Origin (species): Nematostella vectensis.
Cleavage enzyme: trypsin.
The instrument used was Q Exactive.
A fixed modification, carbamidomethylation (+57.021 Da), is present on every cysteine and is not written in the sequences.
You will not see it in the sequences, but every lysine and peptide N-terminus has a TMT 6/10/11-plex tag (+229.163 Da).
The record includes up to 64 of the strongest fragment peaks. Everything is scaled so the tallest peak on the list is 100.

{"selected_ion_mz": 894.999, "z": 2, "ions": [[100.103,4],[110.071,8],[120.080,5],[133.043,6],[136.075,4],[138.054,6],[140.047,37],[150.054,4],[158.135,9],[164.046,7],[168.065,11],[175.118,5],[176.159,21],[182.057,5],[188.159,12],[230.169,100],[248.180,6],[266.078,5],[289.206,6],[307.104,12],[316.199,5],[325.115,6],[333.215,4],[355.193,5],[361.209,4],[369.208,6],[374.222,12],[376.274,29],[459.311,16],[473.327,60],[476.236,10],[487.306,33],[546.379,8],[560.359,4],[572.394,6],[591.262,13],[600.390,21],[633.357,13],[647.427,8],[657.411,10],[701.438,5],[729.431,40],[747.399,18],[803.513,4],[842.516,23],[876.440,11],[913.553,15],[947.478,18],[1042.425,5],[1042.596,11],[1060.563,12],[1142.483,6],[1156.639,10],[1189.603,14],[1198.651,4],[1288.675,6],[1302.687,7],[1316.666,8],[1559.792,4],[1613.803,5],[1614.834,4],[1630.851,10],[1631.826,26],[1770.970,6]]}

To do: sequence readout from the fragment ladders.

The precursor at m/z 894.999 with charge 2+ has a neutral mass of 1787.983 Da.

Starting from water plus a proton (19.018), the y series reads from the C-terminus:
y1 376.274: +357.256 = K(+229.16)
y2 473.327: +97.053 = P
y3 633.357: +160.030 = C(+57.02)
y4 747.399: +114.042 = N
y5 876.440: +129.041 = E
y6 947.478: +71.038 = A
y7 1060.563: +113.085 = L/I
y8 1189.603: +129.040 = E
y9 1302.687: +113.084 = L/I
Going from the last y ion to the whole peptide (MH+): 486.30 = a gap (could be R + T, after taking off the terminal +229.16, in either order)

b-ion ladder, read starting at the N-terminus, from a single proton (1.007):
b2 374.222: +373.215 = a gap (could be G + S, after taking off the terminal +229.16, in either order)
b3 487.306: +113.084 = L/I
b4 600.390: +113.084 = L/I
b5 729.431: +129.041 = E
b6 842.516: +113.085 = L/I
b7 913.553: +71.037 = A
b8 1042.596: +129.043 = E
b9 1156.639: +114.043 = N
b10 1316.666: +160.027 = C(+57.02)
Difference between MH+ less water and the last b ion: 454.31 = a gap (could be K(+229.16) + P, in either order)

Together the steps give <373.215>LLELAENCPK, with each open stretch written as its mass. Leu and Ile weigh the same, so both are written L.

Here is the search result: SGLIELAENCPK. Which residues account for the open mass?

373.215 Da is [TMT6plex]-SG, whose residues add up to 373.216.
Total: 1787.986 Da calculated, 1787.983 Da from the precursor.

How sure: very high
Explained peaks: 133.043 (Imm-C(cam)), 230.169 (intact tag), 289.206 (a1), 374.222 (b2), 376.274 (y1), 459.311 (a3), 473.327 (y2), 487.306 (b3), 572.394 (a4), 600.390 (b4), 633.357 (y3), 701.438 (a5), 729.431 (b5), 747.399 (y4), 842.516 (b6), 876.440 (y5), 913.553 (b7), 947.478 (y6), 1042.596 (b8), 1060.563 (y7), 1156.639 (b9), 1189.603 (y8), 1288.675 (a10), 1302.687 (y9), 1316.666 (b10)